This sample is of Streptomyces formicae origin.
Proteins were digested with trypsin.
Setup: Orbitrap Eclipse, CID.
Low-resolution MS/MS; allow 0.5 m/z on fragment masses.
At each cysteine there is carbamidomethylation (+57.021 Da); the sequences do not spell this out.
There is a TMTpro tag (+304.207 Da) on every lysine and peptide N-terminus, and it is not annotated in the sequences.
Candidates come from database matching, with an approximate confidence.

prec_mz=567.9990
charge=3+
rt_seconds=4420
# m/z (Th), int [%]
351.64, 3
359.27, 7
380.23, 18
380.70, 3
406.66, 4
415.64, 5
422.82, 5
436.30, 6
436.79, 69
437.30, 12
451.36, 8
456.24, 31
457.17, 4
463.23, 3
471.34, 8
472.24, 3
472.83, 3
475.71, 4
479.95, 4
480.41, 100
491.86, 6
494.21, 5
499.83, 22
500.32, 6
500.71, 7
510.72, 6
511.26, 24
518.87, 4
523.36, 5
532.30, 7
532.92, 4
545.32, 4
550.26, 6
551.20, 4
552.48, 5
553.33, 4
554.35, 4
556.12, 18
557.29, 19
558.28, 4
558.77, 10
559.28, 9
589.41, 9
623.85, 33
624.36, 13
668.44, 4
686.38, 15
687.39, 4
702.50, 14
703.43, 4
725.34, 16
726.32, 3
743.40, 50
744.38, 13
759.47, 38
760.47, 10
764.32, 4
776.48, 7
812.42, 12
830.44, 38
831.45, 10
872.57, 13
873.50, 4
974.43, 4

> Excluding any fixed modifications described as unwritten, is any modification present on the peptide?
Nope.

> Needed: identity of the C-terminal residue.
R, arginine.

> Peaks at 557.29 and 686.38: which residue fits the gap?
Difference 129.09, in line with glutamate (E) (residue mass 129.04).

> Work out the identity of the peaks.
[(359.27, "y3"), (380.23, "b5²⁺"), (436.79, "b6²⁺"), (456.24, "y4"), (457.17, "y4+i"), (480.41, "b7²⁺"), (499.83, "b8-H2O²⁺"), (557.29, "y5"), (558.28, "y5+i"), (589.41, "b3"), (623.85, "b10²⁺"), (686.38, "y6"), (687.39, "y6+i"), (702.50, "b4"), (703.43, "b4+i"), (743.40, "y7"), (744.38, "y7+i"), (759.47, "b5"), (760.47, "b5+i"), (812.42, "y8-H2O"), (830.44, "y8"), (831.45, "y8+i"), (872.57, "b6"), (873.50, "b6+i")]

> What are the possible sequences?
VNALGISGETPLAR
Est. probability: 99%
Alternative assignments: none in contention

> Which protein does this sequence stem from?
Short-chain dehydrogenase/reductase SDR (KY5_0701, A0A291Q1X7), residues 167 to 180.

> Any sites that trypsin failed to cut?
There are none.